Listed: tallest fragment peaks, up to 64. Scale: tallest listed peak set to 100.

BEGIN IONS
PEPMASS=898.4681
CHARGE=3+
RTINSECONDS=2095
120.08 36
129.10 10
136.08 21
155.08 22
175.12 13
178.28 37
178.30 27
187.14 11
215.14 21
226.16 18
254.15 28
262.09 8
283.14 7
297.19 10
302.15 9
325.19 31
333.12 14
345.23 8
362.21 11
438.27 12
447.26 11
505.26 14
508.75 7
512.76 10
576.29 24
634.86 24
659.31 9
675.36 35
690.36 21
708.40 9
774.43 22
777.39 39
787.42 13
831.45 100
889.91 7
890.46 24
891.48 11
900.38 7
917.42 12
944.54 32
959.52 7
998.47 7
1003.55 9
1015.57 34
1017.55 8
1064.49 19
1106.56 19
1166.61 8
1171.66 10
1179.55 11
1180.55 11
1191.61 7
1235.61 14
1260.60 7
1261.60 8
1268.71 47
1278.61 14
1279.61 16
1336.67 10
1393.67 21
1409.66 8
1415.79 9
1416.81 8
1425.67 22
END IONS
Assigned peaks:
175.12 y1 +R
345.23 y3 +GL
505.26 y4 +C(cam)
576.29 y5 +A
675.36 y6 +V
774.43 y7 +V
831.45 y8 +G
944.54 y9 +L
1015.57 y10 +A
1171.66 y12 +GV
1268.71 y13 +P
634.86 y13(2+)
1415.79 y14 +F
708.40 y14(2+)
1166.61 y23(2+)
215.14 b2 +TL
362.21 b3 +F
1179.55 b11
1278.61 b12 +V
1425.67 b13 +F
998.47 b10-H2O
1260.60 b12-H2O
187.14 a2
155.08 int(PG)
254.15 int(PGV)
283.14 int(PGQ)
302.15 int(FPG)
325.19 int(PGVA)
438.27 int(PGVAL)
120.08 immonium F
136.08 immonium Y
1180.55 b11 iso1
1261.60 b12-H2O iso1
1279.61 b12 iso1
Candidates:
1. TLFPGQGNNSYVFPGVALGVVAC(cam)GLR (confident)
PTMs: carbamidomethylation on C23 | Formula: C122H189N33O34S | Mass error: +1.1 ppm | Order taken from the database: T1-L2, P4-Y11, G15-V16, G24-L25

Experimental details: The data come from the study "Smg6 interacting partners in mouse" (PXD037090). The sample is from Mus musculus. Sample conditions: material: chromatoid body from testis; genotype: control (Smg6 floxed, Ngn3-Cre negative); extract: DDX4 immunoprecipitation (chromatoid body isolation). Enzyme: trypsin. The mass spectrometer used was LTQ Orbitrap Elite, with HCD as the fragmentation method.